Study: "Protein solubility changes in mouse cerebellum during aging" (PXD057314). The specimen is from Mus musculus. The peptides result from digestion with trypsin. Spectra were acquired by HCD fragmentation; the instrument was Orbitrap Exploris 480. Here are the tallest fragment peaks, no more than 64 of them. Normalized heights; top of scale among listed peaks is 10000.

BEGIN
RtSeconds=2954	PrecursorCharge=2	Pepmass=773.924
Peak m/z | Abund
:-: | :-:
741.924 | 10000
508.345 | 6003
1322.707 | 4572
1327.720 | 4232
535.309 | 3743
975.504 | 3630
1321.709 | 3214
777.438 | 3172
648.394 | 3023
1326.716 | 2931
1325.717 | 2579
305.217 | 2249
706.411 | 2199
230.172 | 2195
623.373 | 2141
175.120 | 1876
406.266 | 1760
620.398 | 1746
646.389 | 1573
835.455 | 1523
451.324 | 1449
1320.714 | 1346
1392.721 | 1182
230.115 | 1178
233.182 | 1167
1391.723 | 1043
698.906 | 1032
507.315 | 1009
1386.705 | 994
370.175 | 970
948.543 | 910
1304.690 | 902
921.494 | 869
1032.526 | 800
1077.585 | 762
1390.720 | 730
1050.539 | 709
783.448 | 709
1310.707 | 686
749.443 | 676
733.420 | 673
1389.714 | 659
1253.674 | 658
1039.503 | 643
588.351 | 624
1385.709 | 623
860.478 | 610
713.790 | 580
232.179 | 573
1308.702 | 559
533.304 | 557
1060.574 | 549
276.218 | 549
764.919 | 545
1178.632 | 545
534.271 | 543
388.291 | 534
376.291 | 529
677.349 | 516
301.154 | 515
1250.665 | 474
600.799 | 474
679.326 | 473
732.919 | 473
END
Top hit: [+304.2071]-TEIEM[+15.9949]DGK[+304.2071], probability 99%
PTMs: a TMTpro tag on the N-terminus, oxidation on M5 and a TMTpro tag on K8
Bond coverage: 7 of 7
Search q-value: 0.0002
What each peak is: cleaved tag at 305.217, b1 at 406.266, y1 at 451.324, a2 at 507.315, y2 at 508.345, b2 at 535.309, a3 at 620.398, y3 at 623.373, b3 at 648.394, y4-CH4SO at 706.411, precursor-CH4SO++ at 741.924, a4 at 749.443, precursor-H2O++ at 764.919, b4 at 777.438, y5-CH4SO at 835.455, b5-CH4SO at 860.478, y6-CH4SO at 948.543, b6-CH4SO at 975.504, b7-CH4SO at 1032.526, b6 at 1039.503, y7-CH4SO at 1077.585